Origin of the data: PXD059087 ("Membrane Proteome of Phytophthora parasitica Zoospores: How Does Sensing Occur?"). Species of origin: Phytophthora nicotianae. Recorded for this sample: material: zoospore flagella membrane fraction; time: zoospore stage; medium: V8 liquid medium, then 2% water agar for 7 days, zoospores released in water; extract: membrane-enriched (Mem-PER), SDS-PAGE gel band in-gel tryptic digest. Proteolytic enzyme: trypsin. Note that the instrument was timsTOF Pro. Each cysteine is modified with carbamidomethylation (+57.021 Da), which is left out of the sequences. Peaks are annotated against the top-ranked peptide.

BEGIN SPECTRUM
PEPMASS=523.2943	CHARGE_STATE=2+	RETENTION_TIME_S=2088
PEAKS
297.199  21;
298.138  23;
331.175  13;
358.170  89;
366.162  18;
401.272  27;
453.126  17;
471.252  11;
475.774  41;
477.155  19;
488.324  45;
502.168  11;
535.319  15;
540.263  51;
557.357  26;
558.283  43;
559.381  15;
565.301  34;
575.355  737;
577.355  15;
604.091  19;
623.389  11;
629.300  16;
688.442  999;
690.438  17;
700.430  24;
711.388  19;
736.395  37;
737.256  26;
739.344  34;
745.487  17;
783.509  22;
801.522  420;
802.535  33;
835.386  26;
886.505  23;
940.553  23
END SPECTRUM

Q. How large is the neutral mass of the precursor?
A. 1044.574 Da, where the mass equals 2 times (m/z − 1.00728).

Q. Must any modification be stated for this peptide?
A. The answer is no.

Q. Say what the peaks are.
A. {"y4": 488.32, "y5 +S": 575.36, "y6 +L": 688.44, "y7 +I": 801.52, "y7++": 401.27, "b3 +DEI": 358.17, "b4 +L": 471.25, "b5 +S": 558.28, "y7-H2O": 783.51}

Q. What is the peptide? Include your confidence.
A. DEILSLLSR
Posterior probability: 90%
Could also be: none